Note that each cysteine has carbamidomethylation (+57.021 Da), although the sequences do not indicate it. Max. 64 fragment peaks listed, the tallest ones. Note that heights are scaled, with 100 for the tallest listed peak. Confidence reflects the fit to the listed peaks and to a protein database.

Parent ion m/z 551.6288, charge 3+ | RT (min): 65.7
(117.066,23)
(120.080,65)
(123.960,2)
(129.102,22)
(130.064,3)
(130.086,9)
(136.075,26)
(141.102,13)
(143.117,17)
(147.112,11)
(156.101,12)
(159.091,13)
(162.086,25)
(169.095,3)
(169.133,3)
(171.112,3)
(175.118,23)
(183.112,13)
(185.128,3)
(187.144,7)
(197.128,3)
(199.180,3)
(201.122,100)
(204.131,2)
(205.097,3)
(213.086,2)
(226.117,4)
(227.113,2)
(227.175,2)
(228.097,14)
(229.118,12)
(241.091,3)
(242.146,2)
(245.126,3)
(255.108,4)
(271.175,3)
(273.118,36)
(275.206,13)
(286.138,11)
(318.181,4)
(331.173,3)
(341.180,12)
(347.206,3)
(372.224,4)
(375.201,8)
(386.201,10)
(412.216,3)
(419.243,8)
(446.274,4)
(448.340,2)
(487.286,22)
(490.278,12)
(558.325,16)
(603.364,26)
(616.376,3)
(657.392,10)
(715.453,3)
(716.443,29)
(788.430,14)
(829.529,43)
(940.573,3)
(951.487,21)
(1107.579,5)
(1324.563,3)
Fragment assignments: a2 (201.122); immonium F (120.080); immonium Y (136.075); y4 (487.286); y1-H2O (129.102); y8 (951.487); int(IG-CO) (143.117); y5 (558.325); y7 (788.430); int(AP-CO) (141.102); y2 (275.206); int(PDK) (341.180); b2 (229.118); b3 (286.138); y1 (147.112); y6 (657.392); y7-NH3++ (386.201); y1-NH3 (130.086); int(GLFG) (375.201); y10 (1107.579); y3-H2O (372.224); int(GLF) (318.181); int(IG) (171.112); int(FG) (205.097); int(APDK) (412.216); int(AP) (169.095); int(PD) (213.086)
Peptide: DIGLFGVYMVAPDKK
Certainty: 99%
Competing matches: none
Mods: none
Chemical formula: C77H121N17O21S
Precursor mass error: +0.1 ppm
Intensity explained: 56%
Bond coverage: 10 of 14
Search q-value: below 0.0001
Taxon: Phaeodactylum tricornutum
Observed mass: 1651.865 Da
Order taken from the database: D1-I2, L4-F5, G6-V7, P12-D13

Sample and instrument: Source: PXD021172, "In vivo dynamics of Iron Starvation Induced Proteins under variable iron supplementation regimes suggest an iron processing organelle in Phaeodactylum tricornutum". The sample was prepared from Phaeodactylum tricornutum. The sample: material: cells. Enzymatic digestion was performed using trypsin. Which instrument? Q Exactive Plus.